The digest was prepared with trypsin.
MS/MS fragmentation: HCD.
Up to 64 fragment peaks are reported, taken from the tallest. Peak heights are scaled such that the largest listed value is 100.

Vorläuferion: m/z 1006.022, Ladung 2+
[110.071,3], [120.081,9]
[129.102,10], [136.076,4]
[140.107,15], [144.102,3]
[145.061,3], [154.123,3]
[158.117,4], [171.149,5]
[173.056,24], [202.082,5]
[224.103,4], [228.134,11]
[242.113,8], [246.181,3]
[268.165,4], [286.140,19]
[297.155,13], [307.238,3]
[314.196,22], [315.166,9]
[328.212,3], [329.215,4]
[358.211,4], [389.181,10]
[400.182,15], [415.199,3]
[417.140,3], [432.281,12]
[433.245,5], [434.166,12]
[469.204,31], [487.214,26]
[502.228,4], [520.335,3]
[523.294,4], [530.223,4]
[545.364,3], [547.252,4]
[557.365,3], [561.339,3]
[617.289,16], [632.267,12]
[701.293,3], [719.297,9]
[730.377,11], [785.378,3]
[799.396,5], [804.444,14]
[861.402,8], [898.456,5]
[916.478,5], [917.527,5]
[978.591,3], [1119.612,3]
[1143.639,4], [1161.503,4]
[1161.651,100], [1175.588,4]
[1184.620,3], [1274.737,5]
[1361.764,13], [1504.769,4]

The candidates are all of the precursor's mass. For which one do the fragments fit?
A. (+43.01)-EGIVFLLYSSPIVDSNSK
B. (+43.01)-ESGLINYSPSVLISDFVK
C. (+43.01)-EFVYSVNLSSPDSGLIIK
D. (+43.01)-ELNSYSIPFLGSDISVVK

Option: D; peptide: (+43.01)-ELNSYSIPFLGSDISVVK.

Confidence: 90%
Fragment ions: 120.08 (Imm-F); 129.10 (y1-H2O); 136.08 (Imm-Y); 145.06 (a1); 173.06 (b1); 202.08 (internal NS); 228.13 (internal LN); 246.18 (y2); 286.14 (b2); 297.16 (internal LNS-H2O); 315.17 (internal LNS); 358.21 (internal IPF); 400.18 (b3); 432.28 (y4); 469.20 (b4-H2O); 487.21 (b4); 545.36 (y5); 617.29 (internal PFLGSD); 632.27 (b5-H2O); 719.30 (b6-H2O); 804.44 (y8); 917.53 (y9); 1143.64 (y11-H2O); 1161.65 (y11); 1274.74 (y12); 1361.76 (y13)